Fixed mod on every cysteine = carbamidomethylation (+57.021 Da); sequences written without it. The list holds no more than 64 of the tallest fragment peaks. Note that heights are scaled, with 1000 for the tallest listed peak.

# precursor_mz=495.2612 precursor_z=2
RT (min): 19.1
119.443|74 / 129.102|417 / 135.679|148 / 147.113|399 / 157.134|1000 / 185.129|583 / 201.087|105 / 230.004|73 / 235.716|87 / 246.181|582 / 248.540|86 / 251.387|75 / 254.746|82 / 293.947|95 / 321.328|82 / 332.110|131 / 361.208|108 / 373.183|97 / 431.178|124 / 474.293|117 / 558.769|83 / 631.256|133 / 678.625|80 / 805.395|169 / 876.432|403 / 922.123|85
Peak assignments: y1 +K at 147.113 | y2 +V at 246.181 | y3 +D at 361.208 | y4 +I at 474.293 | y7 +ESD at 805.395 | y8 +A at 876.432 | b2 +IA at 185.129 | y1-H2O at 129.102 | a2 at 157.134 | int(AE) at 201.087 | int(ESD) at 332.110 | int(SDID) at 431.178
Shortlist: {"IAESDIDVK": "99%"}
PTMs: none; Formula: C42H72N10O17; Monoisotopic mass: 988.5077 Da; Precursor error: +0.2 ppm; Explained intensity: 76%; Cleavages seen: 6 of 8; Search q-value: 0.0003; Organism: Mus musculus; Stretches of unproven order: E3-D5

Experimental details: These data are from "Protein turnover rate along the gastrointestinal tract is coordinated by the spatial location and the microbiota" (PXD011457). The sample was sourced from Mus musculus. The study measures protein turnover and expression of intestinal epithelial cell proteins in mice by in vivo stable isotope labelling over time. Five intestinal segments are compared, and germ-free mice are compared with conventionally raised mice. Conditions of this sample: fraction: SAX fraction pH 3. The peptides come from proteins digested with trypsin. Fragmentation: HCD.